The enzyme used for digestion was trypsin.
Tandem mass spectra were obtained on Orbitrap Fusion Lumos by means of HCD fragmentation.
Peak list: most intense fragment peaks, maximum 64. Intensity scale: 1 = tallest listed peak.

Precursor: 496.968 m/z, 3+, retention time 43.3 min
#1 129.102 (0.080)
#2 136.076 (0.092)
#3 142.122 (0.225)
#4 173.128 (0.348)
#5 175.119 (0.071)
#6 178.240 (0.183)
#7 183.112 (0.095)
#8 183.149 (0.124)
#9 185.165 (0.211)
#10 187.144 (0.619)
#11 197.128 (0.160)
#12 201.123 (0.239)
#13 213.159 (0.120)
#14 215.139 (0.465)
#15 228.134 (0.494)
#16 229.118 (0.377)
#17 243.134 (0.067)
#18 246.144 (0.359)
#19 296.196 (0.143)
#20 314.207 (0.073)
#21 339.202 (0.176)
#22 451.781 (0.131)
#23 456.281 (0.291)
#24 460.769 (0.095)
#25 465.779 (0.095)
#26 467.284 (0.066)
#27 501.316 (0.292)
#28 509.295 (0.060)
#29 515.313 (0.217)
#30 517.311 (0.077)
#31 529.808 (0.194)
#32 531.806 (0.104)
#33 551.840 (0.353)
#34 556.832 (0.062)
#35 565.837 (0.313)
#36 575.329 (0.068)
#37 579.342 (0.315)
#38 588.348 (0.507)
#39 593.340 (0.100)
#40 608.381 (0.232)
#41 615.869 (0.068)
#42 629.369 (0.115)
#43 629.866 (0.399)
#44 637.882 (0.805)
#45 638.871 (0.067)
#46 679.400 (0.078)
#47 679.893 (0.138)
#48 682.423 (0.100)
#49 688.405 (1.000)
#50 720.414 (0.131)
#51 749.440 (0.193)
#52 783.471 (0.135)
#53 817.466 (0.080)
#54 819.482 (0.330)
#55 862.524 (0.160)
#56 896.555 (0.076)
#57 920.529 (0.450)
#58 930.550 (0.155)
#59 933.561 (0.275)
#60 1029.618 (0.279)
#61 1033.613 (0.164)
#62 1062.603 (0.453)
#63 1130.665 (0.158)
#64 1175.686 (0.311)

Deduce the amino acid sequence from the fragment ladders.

The neutral mass calculated from the precursor m/z 496.968 and charge 3+ is 1487.882 Da.

y series (read from the C-terminus; start 19.018, water plus a proton):
y2 246.144: +227.126 = possibly A + R, or L/I + N, or Q + V
y4 456.281: +210.137 = possibly L/I + P
y5 593.340: +137.059 = H
y6 749.440: +156.100 = R
y7 862.524: +113.084 = L/I
y8 933.561: +71.037 = A
y9 1062.603: +129.042 = E
y10 1175.686: +113.083 = L/I
Gap between the last y ion and the whole peptide (MH+): 313.20 = a gap that this step does not resolve

b series from the N-terminal end, starting value H+ (1.007):
b2 215.139: +214.132 = possibly L/I + T
b3 314.207: +99.068 = V
b? 896.555: +582.348 = a gap that this step does not resolve
b? 1033.613: +137.058 = H
b? 1130.665: +97.052 = P
Subtracting water and the last b ion from MH+: 340.21 = a gap that this step does not resolve

From b 1130.665, y 246.144 and the neutral mass: 113.09 = L/I

Sequence with mass gaps: <214.132>VLEALRHPL<227.126>. Mass does not tell L from I, so L stands for either.

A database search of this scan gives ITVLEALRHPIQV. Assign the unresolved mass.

214.132 = IT (calculated 214.132)
227.126 = QV (calculated 227.127)
Its calculated mass is 1487.882 Da, and the precursor gives 1487.882.

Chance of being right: 0.99
Fragment assignments: 173.128 = TV-CO internal; 183.112 = TV-H2O internal; 185.165 = VL-CO internal; 187.144 = a_2; 197.128 = b_2-H2O; 201.123 = TV internal; 213.159 = VL internal; 215.139 = b_2; 228.134 = y_2-H2O; 229.118 = y_2-NH3; 243.134 = LE internal; 246.144 = y_2; 296.196 = b_3-H2O; 314.207 = b_3; 339.202 = PIQ internal; 456.281 = y_4; 467.284 = y_8^2+; 517.311 = b_9^2+; 531.806 = y_9^2+; 556.832 = b_10-H2O^2+; 565.837 = b_10^2+; 579.342 = y_10-H2O^2+; 588.348 = y_10^2+; 593.340 = y_5; 629.369 = y_11-NH3^2+; 637.882 = y_11^2+; 679.400 = y_12-H2O^2+; 679.893 = y_12-NH3^2+; 688.405 = y_12^2+; 749.440 = y_6; 862.524 = y_7; 896.555 = b_8; 933.561 = y_8; 1033.613 = b_9; 1062.603 = y_9; 1130.665 = b_10; 1175.686 = y_10